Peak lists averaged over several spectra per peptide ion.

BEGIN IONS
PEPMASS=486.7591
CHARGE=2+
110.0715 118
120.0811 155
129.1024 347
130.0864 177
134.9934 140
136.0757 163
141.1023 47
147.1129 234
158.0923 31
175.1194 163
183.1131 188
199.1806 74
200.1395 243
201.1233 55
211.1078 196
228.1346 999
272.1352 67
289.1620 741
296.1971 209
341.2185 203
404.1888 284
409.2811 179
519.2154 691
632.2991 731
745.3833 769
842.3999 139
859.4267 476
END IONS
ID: INLLDDNR
Probability: 0.99
Could also be: -
Modifications: none; Formula: C40H69N13O15; Matched intensity: 73%; Residues the ladder does not order: none
Peak identities: 158.0923 -> y1-NH3 | 175.1194 -> y1 | 200.1395 -> a2 | 211.1078 -> b2-NH3 | 228.1346 -> b2 | 272.1352 -> y2-NH3 | 289.1620 -> y2 | 341.2185 -> b3 | 404.1888 -> y3 | 519.2154 -> y4 | 632.2991 -> y5 | 745.3833 -> y6 | 842.3999 -> y7-NH3 | 859.4267 -> y7

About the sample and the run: The sample comes from Escherichia coli. The technique used to fragment the peptides was HCD.